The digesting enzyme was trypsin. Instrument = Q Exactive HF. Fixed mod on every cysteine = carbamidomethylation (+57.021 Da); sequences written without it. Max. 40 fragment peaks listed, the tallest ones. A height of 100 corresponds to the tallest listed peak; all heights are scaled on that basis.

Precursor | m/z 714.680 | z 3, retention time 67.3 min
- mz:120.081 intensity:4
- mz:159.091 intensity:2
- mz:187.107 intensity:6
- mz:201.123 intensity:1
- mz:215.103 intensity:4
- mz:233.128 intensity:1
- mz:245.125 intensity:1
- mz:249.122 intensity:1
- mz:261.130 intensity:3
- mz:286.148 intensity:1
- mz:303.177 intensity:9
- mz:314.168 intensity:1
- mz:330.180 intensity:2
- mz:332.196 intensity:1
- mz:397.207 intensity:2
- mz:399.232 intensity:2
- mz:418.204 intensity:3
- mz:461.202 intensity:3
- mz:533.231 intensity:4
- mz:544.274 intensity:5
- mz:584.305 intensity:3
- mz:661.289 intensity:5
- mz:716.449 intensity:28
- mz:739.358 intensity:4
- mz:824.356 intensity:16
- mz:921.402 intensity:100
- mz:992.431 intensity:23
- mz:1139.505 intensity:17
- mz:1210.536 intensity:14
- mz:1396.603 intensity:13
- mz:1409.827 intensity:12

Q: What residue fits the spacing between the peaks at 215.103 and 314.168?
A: A residue mass of 99.068, that of valine (V), matches the observed gap of 99.065.

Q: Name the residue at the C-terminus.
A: Arginine (R).

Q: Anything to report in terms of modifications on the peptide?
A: None to report.

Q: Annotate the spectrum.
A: y7 921.402, y8 992.431, y9 1139.505, y6 824.356, y10 1210.536, y11 1396.603, y2 303.177, a2 187.107, b5-H2O 544.274, y5 661.289, b2 215.103, y4 533.231, immonium F 120.081, y7²⁺ 461.202, y3 418.204, b4-H2O 397.207, immonium W 159.091, internal FLA 332.196, y2-NH3 286.148, b3 314.168, internal TF 249.122, internal VT 201.123

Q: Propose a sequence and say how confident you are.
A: DVVTFLAWAFAPYQDDQR 99%